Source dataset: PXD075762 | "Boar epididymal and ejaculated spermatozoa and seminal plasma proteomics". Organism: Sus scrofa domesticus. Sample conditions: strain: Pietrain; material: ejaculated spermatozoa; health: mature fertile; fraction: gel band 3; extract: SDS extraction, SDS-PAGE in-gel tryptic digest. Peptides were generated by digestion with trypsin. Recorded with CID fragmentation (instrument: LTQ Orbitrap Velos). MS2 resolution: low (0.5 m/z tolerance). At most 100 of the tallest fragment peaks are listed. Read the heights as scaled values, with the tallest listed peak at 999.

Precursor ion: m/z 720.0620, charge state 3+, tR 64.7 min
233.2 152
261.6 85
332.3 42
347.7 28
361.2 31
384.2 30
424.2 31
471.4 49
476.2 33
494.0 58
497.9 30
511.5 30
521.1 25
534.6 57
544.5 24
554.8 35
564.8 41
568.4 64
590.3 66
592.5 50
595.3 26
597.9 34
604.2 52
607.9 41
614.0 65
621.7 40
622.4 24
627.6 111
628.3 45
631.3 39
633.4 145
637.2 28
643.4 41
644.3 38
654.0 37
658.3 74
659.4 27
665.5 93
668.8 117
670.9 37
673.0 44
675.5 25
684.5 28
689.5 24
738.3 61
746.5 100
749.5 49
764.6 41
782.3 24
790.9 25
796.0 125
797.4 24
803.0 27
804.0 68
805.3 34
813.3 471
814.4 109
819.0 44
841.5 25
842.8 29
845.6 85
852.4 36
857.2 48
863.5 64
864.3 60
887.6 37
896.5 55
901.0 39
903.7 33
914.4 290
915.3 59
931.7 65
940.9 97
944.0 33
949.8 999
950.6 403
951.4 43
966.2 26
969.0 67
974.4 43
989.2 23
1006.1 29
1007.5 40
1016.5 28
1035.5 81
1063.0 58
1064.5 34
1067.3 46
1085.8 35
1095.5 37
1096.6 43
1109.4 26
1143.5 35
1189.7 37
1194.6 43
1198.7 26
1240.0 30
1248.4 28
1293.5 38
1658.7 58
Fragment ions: none made
Potential peptides: unidentified
Neutral mass: 2157.164 Da